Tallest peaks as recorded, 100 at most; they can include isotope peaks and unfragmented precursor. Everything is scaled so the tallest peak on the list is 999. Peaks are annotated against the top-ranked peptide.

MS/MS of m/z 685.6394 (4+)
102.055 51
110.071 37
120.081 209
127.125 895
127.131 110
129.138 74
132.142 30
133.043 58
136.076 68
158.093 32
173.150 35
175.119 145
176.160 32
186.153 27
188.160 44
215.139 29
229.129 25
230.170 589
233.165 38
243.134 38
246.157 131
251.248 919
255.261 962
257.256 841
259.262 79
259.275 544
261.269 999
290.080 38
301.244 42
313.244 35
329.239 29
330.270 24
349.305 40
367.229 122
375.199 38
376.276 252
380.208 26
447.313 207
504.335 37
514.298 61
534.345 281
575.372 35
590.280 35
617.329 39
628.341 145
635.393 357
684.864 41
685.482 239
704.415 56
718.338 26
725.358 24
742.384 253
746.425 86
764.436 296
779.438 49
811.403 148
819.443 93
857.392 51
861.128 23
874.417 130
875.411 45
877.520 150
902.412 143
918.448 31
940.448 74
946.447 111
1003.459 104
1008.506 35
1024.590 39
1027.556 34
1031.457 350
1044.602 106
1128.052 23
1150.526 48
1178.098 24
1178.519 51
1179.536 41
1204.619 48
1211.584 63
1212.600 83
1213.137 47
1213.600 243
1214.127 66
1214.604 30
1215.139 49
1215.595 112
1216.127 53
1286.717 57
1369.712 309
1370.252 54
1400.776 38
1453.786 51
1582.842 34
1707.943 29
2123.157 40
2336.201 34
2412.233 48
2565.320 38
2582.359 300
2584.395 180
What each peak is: y1 +K[TMT6plex] at 376.28, y2 +Q at 504.34, y3 +A at 575.37, y4 +E at 704.42, y5 +D at 819.44, y8 +NYK[TMT6plex] at 1453.79, y9 +E at 1582.84, b5 at 1044.60, b8 +IEN at 1400.78, b5-NH3++ at 514.30, imm. E at 102.06, imm. Y at 136.08, cleaved tag at 230.17, reporter ion at 127.13, reporter ion at 127.13, reporter ion at 129.14
Leading candidate: [TMT6plex]-K[TMT6plex]AEQEIENYK[TMT6plex]DEAQK[TMT6plex] 90%
Elemental formula: C109[13C]16H203N25[15N]4O38
Calculated mass: 2738.5262 Da
Explained intensity: 18%
Cleavages seen: 9 of 14
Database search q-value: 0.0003
Organism: Mytilus galloprovincialis
Order not fixed by the main ion series: K1-E5, Y9-K10

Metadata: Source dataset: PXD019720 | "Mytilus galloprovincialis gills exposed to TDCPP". Taxonomy: Mytilus galloprovincialis. Recorded for this sample: run type: fraction series; material: gills; mixed conditions: control, solvent control (acetone) and TDCPP 10 µg/L at 7 and 28 days; extract: high pH reversed-phase peptide fraction; fraction: fraction 4. Digested with trypsin. For these measurements the instrument was LTQ Orbitrap Elite.